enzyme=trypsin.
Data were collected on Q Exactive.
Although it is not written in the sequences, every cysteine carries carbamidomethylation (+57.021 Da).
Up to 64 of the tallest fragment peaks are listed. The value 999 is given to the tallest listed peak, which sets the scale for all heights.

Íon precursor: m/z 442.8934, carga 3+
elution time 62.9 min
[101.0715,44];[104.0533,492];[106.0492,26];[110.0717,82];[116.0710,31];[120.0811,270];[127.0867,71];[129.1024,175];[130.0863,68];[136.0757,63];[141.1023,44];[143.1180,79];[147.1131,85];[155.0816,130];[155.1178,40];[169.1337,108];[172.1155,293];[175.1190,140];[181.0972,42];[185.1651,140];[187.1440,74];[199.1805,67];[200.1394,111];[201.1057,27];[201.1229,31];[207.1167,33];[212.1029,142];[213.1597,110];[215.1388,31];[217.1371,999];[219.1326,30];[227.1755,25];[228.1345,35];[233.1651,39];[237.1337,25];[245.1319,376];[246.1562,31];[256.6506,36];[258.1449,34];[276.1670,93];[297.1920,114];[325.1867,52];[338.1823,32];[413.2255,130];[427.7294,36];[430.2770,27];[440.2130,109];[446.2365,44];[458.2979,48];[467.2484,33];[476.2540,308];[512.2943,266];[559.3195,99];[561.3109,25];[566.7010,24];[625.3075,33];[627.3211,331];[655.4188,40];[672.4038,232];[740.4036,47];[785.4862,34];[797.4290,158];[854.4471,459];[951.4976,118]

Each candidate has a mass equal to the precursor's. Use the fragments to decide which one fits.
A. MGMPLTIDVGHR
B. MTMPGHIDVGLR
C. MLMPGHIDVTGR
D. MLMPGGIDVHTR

MLMPGGIDVHTR, candidate D.

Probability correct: 0.99
Annotated peaks: 104.05 immonium M | 110.07 immonium H | 127.09 internal-PG-CO | 155.08 internal-PG | 175.12 y1+ | 207.12 y3++ | 212.10 internal-PGG | 217.14 a2+ | 228.13 internal-GGI | 237.13 internal-VH | 245.13 b2+ | 256.65 y4++ | 276.17 y2+ | 325.19 internal-PGGI | 338.18 internal-VHT | 413.23 y3+ | 427.73 y8++ | 440.21 internal-PGGID | 467.25 y9-H2O++ | 476.25 y9++ | 512.29 y4+ | 627.32 y5+ | 740.40 y6+ | 797.43 y7+ | 854.45 y8+ | 951.50 y9+